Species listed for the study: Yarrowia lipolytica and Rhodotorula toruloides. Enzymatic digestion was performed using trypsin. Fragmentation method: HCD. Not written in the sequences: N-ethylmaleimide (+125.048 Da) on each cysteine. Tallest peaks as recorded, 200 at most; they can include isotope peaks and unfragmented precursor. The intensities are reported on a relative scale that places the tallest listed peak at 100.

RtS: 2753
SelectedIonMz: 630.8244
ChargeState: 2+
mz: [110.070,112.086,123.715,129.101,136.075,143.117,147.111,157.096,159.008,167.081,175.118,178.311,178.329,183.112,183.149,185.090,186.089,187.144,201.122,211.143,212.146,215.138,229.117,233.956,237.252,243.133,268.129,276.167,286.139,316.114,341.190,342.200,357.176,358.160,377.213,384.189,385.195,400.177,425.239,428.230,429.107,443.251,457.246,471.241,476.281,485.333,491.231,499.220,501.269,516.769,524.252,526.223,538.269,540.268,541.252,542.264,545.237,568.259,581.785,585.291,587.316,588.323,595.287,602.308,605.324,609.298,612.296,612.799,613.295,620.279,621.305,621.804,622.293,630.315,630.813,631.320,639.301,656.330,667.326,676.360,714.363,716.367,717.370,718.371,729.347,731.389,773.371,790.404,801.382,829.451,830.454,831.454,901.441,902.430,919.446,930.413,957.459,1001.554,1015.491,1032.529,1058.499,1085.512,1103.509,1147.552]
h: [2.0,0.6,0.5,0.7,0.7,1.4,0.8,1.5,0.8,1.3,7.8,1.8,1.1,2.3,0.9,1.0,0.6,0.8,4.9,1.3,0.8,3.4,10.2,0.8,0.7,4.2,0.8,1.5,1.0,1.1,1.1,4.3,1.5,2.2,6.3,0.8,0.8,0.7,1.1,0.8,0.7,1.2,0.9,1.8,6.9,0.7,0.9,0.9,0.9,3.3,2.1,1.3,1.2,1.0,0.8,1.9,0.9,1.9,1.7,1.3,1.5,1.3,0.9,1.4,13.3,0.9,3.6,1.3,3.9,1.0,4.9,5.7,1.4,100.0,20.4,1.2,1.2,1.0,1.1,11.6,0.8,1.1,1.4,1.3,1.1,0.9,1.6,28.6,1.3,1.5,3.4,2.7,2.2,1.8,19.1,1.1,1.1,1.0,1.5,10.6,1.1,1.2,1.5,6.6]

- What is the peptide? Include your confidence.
  LDLENAEVTTR
Confidence: 99%

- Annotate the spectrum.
  175.118 is y(1), 276.167 is y(2), 377.213 is y(3), 476.281 is y(4), 605.324 is y(5), 676.360 is y(6), 790.404 is y(7), 919.446 is y(8), 1032.529 is y(9), 516.769 is y(9)++, 1147.552 is y(10), 229.117 is b(2), 342.200 is b(3), 471.241 is b(4), 585.291 is b(5), 656.330 is b(6), 587.316 is y(5)-H2O, 773.371 is y(7)-NH3, 901.441 is y(8)-H2O, 568.259 is b(5)-NH3, 639.301 is b(6)-NH3, 201.122 is a(2), 443.251 is a(4), 215.138 is int(LE-CO), 243.133 is int(LE), 357.176 is int(LEN), 358.160 is int(DLE), 112.086 is Imm-R-NH3